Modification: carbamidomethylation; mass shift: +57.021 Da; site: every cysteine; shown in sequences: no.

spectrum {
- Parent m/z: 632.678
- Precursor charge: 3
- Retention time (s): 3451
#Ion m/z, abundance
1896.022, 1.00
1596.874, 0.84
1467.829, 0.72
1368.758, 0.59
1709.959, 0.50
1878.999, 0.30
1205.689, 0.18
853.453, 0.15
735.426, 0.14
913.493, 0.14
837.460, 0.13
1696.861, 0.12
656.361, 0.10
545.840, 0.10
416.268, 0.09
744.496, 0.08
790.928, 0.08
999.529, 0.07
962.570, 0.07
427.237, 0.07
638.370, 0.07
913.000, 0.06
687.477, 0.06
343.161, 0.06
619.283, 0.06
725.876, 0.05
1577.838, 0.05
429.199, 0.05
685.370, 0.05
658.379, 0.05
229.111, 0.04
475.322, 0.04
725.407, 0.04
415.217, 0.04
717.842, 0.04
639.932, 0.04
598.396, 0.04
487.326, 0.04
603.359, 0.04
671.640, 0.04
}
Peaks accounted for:
475.322	y4
687.477	y6
545.840	y10^2
1205.689	y11
603.359	y11^2
1368.758	y12
1467.829	y13
1596.874	y14
1709.959	y15
913.000	y16^2
429.199	b4
725.407	y13-18^2
1896.022	parent
913.493	y16^2 iso1
Sequence: ADIEVYDMSGKLVISKK
Estimated confidence: very strong, 99%
PTMs: none | Chemical formula: C84H142N20O27S | Calculated mass: 1895.0074 Da | Explained intensity: 68% | Cleavages seen: 9 of 16 | Precursor neutral mass: 1895.012 Da | Residues whose order the peaks leave open: M8-K11, L12-V13, I14-K17

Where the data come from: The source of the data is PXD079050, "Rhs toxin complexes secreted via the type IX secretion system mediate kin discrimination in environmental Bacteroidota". The biological material was derived from Chryseobacterium nematophagum. Experimental condition: material: culture supernatant (secreted proteins); genotype: wild type; time: overnight culture; extract: TCA precipitation. The protease here was trypsin. Data acquired on timsTOF HT.